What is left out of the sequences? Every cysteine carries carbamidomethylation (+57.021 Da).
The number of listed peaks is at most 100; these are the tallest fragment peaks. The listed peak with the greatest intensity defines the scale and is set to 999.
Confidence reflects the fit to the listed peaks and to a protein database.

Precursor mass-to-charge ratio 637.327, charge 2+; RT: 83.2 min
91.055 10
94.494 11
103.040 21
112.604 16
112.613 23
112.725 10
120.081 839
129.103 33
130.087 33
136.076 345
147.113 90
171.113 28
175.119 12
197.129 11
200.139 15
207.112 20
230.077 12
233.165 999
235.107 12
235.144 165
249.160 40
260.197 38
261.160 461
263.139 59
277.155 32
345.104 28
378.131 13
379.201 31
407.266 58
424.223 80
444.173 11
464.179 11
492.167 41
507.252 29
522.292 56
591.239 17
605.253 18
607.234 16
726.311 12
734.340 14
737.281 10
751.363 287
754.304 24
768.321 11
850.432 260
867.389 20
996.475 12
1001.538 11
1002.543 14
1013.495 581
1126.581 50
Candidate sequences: {"FLYVNDDFIK": "99%"}
Modifications: none
Molecular formula: C62H88N12O17
Calculated monoisotopic mass: 1272.6390 Da
Bonds covered: 8 of 9
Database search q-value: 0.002
From protein: 26S proteasome non-ATPase regulatory subunit 2 (WBGene00098470, A0A2A6CAQ7)
Residues: 418-427
Species: Pristionchus pacificus
Measured neutral mass: 1272.639 Da
Stretches of unproven order: N5-D6
Assignments:
imm(F) 120.081
y1-H2O 129.103
y1-NH3 130.087
imm(Y) 136.076
y1 147.113
int ND 230.077
a2 233.165
int YV-CO 235.144
int LY-CO 249.160
y2 260.197
b2 261.160
int YV 263.139
int LY 277.155
int NDD 345.104
int DDF 378.131
y3 407.266
b3 424.223
int VNDD 444.173
y8²⁺ 507.252
y4 522.292
y6 751.363
y7 850.432
b7 867.389
y8-NH3 996.475
y8 1013.495
y9 1126.581

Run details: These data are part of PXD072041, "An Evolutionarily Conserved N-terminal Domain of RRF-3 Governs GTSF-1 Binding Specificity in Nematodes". Species in the dataset: Caenorhabditis briggsae and Pristionchus pacificus. Experimental condition: material: whole animals (gravid adults); genotype: wild type; treatment: IgG control (rabbit IgG); time: adult; extract: immunoprecipitation. Proteins were cut into peptides with trypsin. Spectra were recorded on Q Exactive Plus using HCD fragmentation.